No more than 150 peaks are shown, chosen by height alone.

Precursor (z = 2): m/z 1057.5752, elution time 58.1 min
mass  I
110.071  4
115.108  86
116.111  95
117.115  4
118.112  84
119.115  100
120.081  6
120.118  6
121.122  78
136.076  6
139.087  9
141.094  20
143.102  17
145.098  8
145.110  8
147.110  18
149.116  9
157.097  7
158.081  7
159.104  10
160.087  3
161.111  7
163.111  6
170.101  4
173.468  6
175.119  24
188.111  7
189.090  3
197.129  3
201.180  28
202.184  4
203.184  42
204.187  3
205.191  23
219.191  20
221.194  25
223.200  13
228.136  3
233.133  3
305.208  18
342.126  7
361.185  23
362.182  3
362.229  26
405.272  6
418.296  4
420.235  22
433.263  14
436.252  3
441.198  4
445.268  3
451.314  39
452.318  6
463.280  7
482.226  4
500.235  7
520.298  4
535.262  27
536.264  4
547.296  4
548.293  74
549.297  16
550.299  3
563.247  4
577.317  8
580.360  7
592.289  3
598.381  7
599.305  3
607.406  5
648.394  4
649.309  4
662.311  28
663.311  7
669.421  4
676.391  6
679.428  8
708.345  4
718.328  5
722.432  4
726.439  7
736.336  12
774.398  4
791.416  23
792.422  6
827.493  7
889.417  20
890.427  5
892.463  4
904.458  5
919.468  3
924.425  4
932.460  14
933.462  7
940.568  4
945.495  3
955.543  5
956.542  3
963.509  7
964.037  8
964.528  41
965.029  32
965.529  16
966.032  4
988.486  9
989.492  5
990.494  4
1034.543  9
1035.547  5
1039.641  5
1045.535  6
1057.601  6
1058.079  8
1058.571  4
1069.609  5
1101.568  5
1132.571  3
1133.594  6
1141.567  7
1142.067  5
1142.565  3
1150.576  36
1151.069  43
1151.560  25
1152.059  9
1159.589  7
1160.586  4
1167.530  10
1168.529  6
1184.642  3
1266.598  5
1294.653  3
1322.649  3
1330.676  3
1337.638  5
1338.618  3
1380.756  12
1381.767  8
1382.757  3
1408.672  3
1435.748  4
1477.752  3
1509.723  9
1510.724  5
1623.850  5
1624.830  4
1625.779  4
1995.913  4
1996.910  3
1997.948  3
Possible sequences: {"(itraq8)-DDGGSPVINYIVEK(itraq8)": "secure, 99%"}
Molecular formula: C80[13C]14H152N22[15N]2O30
Precursor error: -7.5 ppm
Share of listed intensity explained: 37%
Stretches of unproven order: P6-V7
Annotated peaks:
* 451.314 = y1
* 580.360 = y2
* 679.428 = y3
* 1069.609 = y6
* 420.235 = b1
* 535.262 = b2
* 592.289 = b3
* 649.309 = b4
* 736.336 = b5
* 932.460 = b7
* 1045.535 = b8
* 1159.589 = b9
* 1322.649 = b10
* 1435.748 = b11
* 718.328 = b5-H2O
* 1141.567 = b9-H2O
* 708.345 = a5
* 1294.653 = a10
* 136.076 = imm Y
* 115.108 = tag reporter
* 116.111 = tag reporter
* 117.115 = tag reporter
* 118.112 = tag reporter
* 119.115 = tag reporter
* 120.118 = tag reporter
* 121.122 = tag reporter
* 452.318 = y1 M+1
* 536.264 = b2 M+1
* 933.462 = b7 M+1
* 1142.565 = b9-H2O M+1
* 1160.586 = b9 M+1

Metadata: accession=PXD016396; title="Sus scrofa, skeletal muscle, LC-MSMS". The sample was obtained from Sus scrofa domesticus. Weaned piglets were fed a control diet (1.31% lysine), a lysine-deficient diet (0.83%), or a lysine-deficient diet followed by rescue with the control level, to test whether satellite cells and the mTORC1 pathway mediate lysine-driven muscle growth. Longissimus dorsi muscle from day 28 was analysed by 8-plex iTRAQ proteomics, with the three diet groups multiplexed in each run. Experimental condition: run type: fraction series; strain: Duroc x Landrace x Large White crossbred; material: longissimus dorsi skeletal muscle; multiplexed diets: control (1.31% lysine), lysine deficiency (0.83% lysine), lysine rescue, pooled reference; fraction: 10. Digestion enzyme: trypsin. Instrument used: Orbitrap Fusion. Fragmentation used: HCD.